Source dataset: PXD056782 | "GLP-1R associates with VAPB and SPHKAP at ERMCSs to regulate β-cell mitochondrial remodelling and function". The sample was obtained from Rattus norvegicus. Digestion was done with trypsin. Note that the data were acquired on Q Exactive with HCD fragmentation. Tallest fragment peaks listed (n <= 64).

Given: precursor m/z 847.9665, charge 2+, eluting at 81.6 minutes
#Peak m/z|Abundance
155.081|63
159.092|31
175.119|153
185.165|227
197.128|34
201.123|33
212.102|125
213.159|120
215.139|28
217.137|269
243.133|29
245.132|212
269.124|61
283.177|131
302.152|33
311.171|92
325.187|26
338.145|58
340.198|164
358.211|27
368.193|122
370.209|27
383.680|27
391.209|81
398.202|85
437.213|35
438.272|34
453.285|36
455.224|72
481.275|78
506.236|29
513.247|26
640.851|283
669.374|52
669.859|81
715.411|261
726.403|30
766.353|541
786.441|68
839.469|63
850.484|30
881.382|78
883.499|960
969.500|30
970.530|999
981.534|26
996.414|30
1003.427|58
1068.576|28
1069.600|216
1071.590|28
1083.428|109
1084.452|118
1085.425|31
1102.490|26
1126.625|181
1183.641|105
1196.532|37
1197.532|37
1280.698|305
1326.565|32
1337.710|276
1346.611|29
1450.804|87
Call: MLLGPGGVSPAPATSLAR
ID confidence: 99%
Monoisotopic mass: 1693.9185 Da
Cleavages seen: 11 of 17
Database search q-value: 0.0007
Observed mass: 1693.918 Da
Order taken from the database: M1-L2, P12-A17
Fragment ions: int(GP) = 155.081 | y1 = 175.119 | int(SL) = 201.123 | int(GPG) = 212.102 | a2 = 217.137 | b2 = 245.132 | int(GPGG) = 269.124 | int(PGGV) = 311.171 | int(LGPG) = 325.187 | b3 = 358.211 | int(PGGVS) = 398.202 | y14^2 = 640.851 | y7 = 715.411 | y8 = 786.441 | y9 = 883.499 | y10 = 970.530 | y11 = 1069.600 | y12 = 1126.625 | y13 = 1183.641 | y14 = 1280.698 | y15 = 1337.710 | y16 = 1450.804